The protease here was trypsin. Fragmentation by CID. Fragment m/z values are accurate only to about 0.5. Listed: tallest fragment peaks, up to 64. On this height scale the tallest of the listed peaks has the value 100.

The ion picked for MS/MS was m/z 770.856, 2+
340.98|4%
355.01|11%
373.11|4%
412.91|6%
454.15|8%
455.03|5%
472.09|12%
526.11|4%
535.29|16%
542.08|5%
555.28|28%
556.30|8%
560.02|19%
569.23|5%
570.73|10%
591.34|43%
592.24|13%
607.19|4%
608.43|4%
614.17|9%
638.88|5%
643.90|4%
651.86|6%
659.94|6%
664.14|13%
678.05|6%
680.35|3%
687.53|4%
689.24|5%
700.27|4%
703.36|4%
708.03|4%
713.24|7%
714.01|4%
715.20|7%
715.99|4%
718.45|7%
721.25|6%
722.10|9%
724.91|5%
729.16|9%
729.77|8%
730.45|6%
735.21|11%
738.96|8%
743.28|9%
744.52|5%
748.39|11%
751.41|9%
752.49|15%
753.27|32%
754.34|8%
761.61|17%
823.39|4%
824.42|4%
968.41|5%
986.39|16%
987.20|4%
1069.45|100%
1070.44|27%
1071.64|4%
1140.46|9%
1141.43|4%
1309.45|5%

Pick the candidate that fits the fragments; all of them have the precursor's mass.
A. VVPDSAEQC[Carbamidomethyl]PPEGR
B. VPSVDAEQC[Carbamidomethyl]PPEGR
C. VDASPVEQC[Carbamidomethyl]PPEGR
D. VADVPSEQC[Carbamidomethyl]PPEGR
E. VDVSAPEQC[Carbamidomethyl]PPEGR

Result: E, VDVSAPEQC[Carbamidomethyl]PPEGR. The b and y ions that match come to 6 for A, 6 for B, 9 for C, 6 for D and 13 for E.

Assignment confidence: high, 99%
Matched peaks: a4 at 373.11, b5-18 at 454.15, b5 at 472.09, y9^2 at 535.29, y5 at 555.28, y5 isotope at 556.30, b6 at 569.23, y10^2 at 570.73, y11^2 at 614.17, b7-18 at 680.35, y6 at 715.20, y13^2 at 721.25, precursor-18^2 at 761.61, b9-18 at 968.41, b9 at 986.39, b9 isotope at 987.20, y9 at 1069.45, y9 isotope at 1070.44, y10 at 1140.46, y10 isotope at 1141.43, b12 at 1309.45